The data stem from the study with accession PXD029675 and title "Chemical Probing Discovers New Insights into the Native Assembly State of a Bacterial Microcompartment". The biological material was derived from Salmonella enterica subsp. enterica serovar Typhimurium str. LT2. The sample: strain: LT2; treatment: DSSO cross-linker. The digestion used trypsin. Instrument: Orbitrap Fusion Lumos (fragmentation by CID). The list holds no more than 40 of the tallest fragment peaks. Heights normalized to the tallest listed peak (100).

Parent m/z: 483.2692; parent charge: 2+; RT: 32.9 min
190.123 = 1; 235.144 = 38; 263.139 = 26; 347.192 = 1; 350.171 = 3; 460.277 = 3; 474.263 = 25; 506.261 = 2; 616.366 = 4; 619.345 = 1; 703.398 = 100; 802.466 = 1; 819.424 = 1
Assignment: YVSGVLAEK
Match probability: 99%
Molecular formula: C44H72N10O14
Cleavages seen: 6 of 8
Neutral mass: 964.524 Da
Residues the ladder does not order: G4-V5, A7-E8
Fragment annotation:
| m/z | ion |
|---|---|
| 347.19 | y(3) +AEK |
| 460.28 | y(4) +L |
| 616.37 | y(6) +GV |
| 703.40 | y(7) +S |
| 802.47 | y(8) +V |
| 263.14 | b(2) +YV |
| 350.17 | b(3) +S |
| 506.26 | b(5) +GV |
| 619.35 | b(6) +L |
| 819.42 | b(8) +AE |
| 235.14 | a(2) |
| 474.26 | p-18^2+ |